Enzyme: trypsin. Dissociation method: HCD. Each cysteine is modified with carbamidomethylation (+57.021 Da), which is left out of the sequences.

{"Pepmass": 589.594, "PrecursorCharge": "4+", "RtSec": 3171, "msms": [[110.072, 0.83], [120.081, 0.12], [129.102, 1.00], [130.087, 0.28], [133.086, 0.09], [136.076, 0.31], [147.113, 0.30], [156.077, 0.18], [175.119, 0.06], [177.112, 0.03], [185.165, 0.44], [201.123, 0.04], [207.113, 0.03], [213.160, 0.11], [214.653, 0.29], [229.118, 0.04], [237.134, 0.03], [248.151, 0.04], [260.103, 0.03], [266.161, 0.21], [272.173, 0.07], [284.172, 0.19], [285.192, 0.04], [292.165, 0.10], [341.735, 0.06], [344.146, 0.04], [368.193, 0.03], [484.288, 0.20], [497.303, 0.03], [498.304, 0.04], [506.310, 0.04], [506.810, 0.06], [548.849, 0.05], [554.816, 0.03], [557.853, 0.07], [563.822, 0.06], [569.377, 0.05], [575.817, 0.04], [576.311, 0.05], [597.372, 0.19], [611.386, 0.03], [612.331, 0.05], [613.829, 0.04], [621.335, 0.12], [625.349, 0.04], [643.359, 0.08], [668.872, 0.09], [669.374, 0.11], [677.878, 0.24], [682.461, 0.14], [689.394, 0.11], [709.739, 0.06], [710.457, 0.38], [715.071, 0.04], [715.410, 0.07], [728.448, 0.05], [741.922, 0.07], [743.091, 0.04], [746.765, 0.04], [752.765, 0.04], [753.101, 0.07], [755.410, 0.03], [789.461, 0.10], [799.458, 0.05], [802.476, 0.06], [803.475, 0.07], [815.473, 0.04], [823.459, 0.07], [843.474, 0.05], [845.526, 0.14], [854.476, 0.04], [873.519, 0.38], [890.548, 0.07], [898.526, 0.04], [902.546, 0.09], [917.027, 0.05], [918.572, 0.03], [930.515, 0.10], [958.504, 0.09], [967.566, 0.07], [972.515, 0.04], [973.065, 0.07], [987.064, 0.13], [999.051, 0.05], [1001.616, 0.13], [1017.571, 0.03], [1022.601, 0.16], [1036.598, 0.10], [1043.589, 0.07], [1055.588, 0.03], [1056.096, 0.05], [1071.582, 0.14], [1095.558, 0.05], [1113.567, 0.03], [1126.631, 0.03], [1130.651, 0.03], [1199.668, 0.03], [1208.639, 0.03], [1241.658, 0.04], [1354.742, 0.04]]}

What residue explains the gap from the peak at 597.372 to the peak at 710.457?
Peak-to-peak difference 113.085; matches leucine or isoleucine (L/I), residue mass 113.084.

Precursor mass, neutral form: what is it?
Using (m/z − 1.00728) × 4, the mass is 2354.347 Da.

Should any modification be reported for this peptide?
The answer is no.

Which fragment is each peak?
{"147.113": "y1 +K", "284.172": "y2 +H", "643.359": "y5 +PYV", "799.458": "y6 +R", "898.526": "y7 +V", "506.310": "y8(2+) +L", "1126.631": "y9 +D", "563.822": "y9(2+)", "1241.658": "y10 +D", "621.335": "y10(2+)", "1354.742": "y11 +L", "677.878": "y11(2+)", "741.922": "y12(2+) +K", "823.459": "y13(2+) +Y", "715.071": "y17(3+)", "752.765": "y18(3+) +I", "213.160": "b2 +VI", "484.288": "b4 +DR", "597.372": "b5 +I", "710.457": "b6 +L", "873.519": "b7 +Y", "1001.616": "b8 +K", "557.853": "b9(2+) +L", "987.064": "b16(2+)", "1036.598": "b17(2+) +V", "129.102": "y1-H2O", "130.087": "y1-NH3", "266.161": "y2-H2O", "554.816": "y9-H2O(2+)", "612.331": "y10-H2O(2+)", "668.872": "y11-H2O(2+)", "548.849": "b9-H2O(2+)", "185.165": "a2", "569.377": "a5", "682.461": "a6", "845.526": "a7", "201.123": "internal ID-CO", "229.118": "internal ID", "237.134": "internal VH", "292.165": "internal YK", "344.146": "internal LDD", "498.304": "internal IDRI", "110.072": "Imm-H", "136.076": "Imm-Y", "669.374": "y11-H2O(2+) 13C", "715.410": "y17(3+) 13C", "753.101": "y18(3+) 13C"}

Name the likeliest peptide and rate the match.
VIDRILYKLDDLVRPYVHK [0.99]

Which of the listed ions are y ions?
y1, y2, y5, y6, y7, y8, y9, y10, y11, y12, y13, y17 and y18.

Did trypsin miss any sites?
Count: 2. Location: after R4 and K8.

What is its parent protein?
Splicing factor 3B subunit 1 (SF3B1, O75533, Homo sapiens), residues 555 to 573; it is shared, with other genes numbering 1.